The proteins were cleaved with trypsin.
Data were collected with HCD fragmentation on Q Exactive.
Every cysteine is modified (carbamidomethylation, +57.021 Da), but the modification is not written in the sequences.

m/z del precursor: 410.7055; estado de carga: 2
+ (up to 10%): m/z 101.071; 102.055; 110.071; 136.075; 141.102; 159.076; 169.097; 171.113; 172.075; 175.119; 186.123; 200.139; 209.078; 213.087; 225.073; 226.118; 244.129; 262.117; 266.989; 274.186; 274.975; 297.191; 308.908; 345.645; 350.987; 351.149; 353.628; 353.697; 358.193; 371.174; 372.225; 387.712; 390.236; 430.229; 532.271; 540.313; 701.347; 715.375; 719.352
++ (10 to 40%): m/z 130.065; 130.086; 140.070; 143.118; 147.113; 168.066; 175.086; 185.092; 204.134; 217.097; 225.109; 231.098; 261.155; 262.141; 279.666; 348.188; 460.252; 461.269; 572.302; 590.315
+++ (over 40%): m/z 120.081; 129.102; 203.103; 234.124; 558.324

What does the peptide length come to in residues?
The peptide has 8 residues.

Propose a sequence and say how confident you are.
#1 TEELSGGK: 0.99

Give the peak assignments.
102.055: immonium E
129.102: y1-H2O
130.086: y1-NH3
147.113: y1
186.123: y2-H2O
203.103: a2
204.134: y2
213.087: b2-H2O
231.098: b2
244.129: y3-NH3
261.155: y3
348.188: y4
461.269: y5
572.302: y6-H2O
590.315: y6
701.347: y7-H2O
719.352: y7

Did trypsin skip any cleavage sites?
It has none.